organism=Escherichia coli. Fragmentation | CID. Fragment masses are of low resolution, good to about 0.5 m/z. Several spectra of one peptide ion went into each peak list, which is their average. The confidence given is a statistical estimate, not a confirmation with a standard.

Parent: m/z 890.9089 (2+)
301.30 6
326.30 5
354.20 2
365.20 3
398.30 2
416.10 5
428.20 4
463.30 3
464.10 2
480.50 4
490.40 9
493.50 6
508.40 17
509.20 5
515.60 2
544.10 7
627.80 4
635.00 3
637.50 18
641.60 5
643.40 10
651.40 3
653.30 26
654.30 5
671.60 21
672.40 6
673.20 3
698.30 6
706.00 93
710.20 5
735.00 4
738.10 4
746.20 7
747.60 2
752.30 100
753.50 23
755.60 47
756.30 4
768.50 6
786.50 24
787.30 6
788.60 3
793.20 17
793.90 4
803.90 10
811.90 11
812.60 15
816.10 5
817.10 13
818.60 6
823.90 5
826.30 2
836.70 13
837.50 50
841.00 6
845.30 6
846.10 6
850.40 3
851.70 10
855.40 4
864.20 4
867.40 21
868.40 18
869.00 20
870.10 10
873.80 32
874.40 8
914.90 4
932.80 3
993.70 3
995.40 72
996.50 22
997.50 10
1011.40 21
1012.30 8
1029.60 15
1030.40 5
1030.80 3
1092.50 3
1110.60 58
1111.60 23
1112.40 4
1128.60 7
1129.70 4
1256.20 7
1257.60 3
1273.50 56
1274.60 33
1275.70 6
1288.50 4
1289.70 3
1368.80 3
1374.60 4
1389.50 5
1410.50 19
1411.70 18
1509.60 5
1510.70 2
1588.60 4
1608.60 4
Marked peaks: 653.30 (y5) | 752.30 (y6) | 867.40 (y7) | 995.40 (y8) | 1110.60 (y9) | 1273.50 (y10) | 637.50 (y10 2+) | 1410.50 (y11) | 706.00 (y11 2+) | 1509.60 (y12) | 755.60 (y12 2+) | 811.90 (y13 2+) | 508.40 (b5) | 671.60 (b6) | 786.50 (b7) | 1029.60 (b9) | 1128.60 (b10) | 1288.50 (b11) | 803.90 (b14 2+) | 850.40 (y7-NH3) | 1092.50 (y9-H2O) | 490.40 (b5-H2O) | 768.50 (b7-H2O) | 1011.40 (b9-H2O) | 1588.60 (b14-H2O) | 643.40 (a6) | 509.20 (b5 M+1) | 654.30 (y5 M+1) | 672.40 (b6 M+1) | 996.50 (y8 M+1) | 1012.30 (b9-H2O M+1) | 1030.40 (b9 M+1) | 1129.70 (b10 M+1) | 1274.60 (y10 M+1) | 1289.70 (b11 M+1) | 1411.70 (y11 M+1) | 1510.70 (y12 M+1)
Likeliest peptide: TGIVHYDKDVC[Carbamidomethyl]TGC[Carbamidomethyl]R (confidence 99%)
Explained intensity: 63%; Protein match: Hydrogenase-2 operon protein HybA (hybA, P0AAJ8); Residues: 135-149; Taxon: Escherichia coli